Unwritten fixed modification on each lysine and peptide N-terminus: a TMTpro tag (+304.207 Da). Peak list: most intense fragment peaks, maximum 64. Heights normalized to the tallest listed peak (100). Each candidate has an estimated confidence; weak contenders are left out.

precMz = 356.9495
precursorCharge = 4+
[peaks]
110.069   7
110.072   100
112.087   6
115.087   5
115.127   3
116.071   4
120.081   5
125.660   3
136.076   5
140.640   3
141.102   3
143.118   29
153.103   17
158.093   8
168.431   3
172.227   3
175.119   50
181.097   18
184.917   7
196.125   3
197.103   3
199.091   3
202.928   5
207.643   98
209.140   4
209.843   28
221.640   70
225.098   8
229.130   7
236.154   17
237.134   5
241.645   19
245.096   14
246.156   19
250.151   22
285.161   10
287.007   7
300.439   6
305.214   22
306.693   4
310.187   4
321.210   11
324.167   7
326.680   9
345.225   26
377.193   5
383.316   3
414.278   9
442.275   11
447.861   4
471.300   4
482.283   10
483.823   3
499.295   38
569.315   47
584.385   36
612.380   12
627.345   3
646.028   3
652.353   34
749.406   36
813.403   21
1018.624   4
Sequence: HGIPM[Oxidation]SHVAR
Reliability: 99%
Molecular formula: C55[13C]7H102N18[15N]2O16S
Precursor mass error: +0.7 ppm
Share of listed intensity explained: 67%
Bond coverage: 8 of 9
Protein match: Low molecular weight phosphotyrosine protein phosphatase (ACP1, P24666)
Residues: 67-76
Organism: Homo sapiens
Measured neutral mass: 1423.769 Da
Residues whose order the peaks leave open: P4-M5
Peak annotations: [(110.072, "immonium H"), (221.640, "b1++"), (175.119, "y1+"), (569.315, "y5+"), (499.295, "b2+"), (584.385, "a3+"), (749.406, "y7-CH4SO+"), (652.353, "y6-CH4SO+"), (345.225, "y3+"), (305.214, "whole tag"), (250.151, "b2++"), (813.403, "y7+"), (241.645, "y4++"), (246.156, "y2+"), (245.096, "PM[Oxidation] internal"), (612.380, "b3+"), (442.275, "b1+"), (285.161, "y5++"), (482.283, "y4+"), (414.278, "a1+"), (225.098, "SH internal"), (158.093, "y1-NH3+"), (229.130, "y2-NH3+"), (324.167, "SHV internal"), (112.087, "immonium R-NH3"), (237.134, "HV internal"), (209.140, "HV-CO internal"), (306.693, "b3++"), (471.300, "a2+"), (197.103, "SH-CO internal")]

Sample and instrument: The origin of the sample is Homo sapiens. Peptides were produced with trypsin as the protease. Data acquired on Q Exactive HF-X. Charge deconvolution was applied to those fragments whose charge was readable.